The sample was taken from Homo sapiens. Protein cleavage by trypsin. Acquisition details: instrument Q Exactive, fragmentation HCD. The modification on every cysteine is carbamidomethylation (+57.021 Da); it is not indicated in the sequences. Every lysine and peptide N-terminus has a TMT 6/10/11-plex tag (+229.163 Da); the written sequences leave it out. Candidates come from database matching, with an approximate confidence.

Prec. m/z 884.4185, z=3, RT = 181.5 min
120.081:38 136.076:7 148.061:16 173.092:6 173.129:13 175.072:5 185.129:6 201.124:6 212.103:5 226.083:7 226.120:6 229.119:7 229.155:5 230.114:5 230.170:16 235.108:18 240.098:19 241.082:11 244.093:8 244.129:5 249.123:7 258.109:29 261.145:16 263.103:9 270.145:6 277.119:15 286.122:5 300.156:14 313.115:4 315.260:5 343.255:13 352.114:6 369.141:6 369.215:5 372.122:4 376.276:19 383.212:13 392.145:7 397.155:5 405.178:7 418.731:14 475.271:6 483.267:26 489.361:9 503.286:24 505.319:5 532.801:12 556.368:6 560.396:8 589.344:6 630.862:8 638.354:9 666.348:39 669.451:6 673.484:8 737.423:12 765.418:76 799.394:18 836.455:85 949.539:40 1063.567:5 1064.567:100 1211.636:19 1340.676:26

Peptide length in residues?
A total of 22 residues.

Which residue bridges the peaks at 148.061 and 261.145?
Subtraction gives 113.084, which matches the residue mass of leucine or isoleucine (L/I) (113.084).

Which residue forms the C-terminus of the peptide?
E, that is, glutamate.

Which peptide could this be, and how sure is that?
LCYVALDFEQEMATAASSSSLE - secure

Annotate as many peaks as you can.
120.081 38 immonium F
136.076 7 immonium Y
148.061 16 y1
173.092 6 int. AT
173.129 13 int. SL-28
175.072 5 int. SS
185.129 6 int. AL
201.124 6 int. SL
212.103 5 int. AAS-18
226.083 7 ?
226.120 6 int. ATA-18
229.119 7 int. LD
229.155 5 ?
230.114 5 int. AAS
230.170 16 cleaved tag
235.108 18 int. DF-28
240.098 19 int. EQ-18
241.082 11 ?
244.093 8 ?
244.129 5 int. ATA
249.123 7 int. FE-28
258.109 29 int. EQ
261.145 16 y2
263.103 9 int. DF
270.145 6 ?
277.119 15 int. FE
286.122 5 ?
300.156 14 int. ALD
313.115 4 ?
315.260 5 a1
343.255 13 b1
352.114 6 ?
369.141 6 ?
369.215 5 ?
372.122 4 ?
376.276 19 ?
383.212 13 ?
392.145 7 int. DFE
397.155 5 ?
405.178 7 int. FEQ
418.731 14 ?
475.271 6 ?
483.267 26 ?
489.361 9 ?
503.286 24 b2
505.319 5 ?
532.801 12 ?
556.368 6 ?
560.396 8 ?
589.344 6 ?
630.862 8 ?
638.354 9 a3
666.348 39 b3
669.451 6 ?
673.484 8 ?
737.423 12 a4
765.418 76 b4
799.394 18 ?
836.455 85 b5
949.539 40 b6
1063.567 5 ?
1064.567 100 b7
1211.636 19 b8
1340.676 26 b9

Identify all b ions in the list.
b1, b2, b3, b4, b5, b6, b7, b8 and b9.

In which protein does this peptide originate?
Actin, cytoplasmic 2 (ACTG1, P63261), residues 216 to 237 (other genes whose proteins hold it: 2).

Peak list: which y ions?
y1 and y2.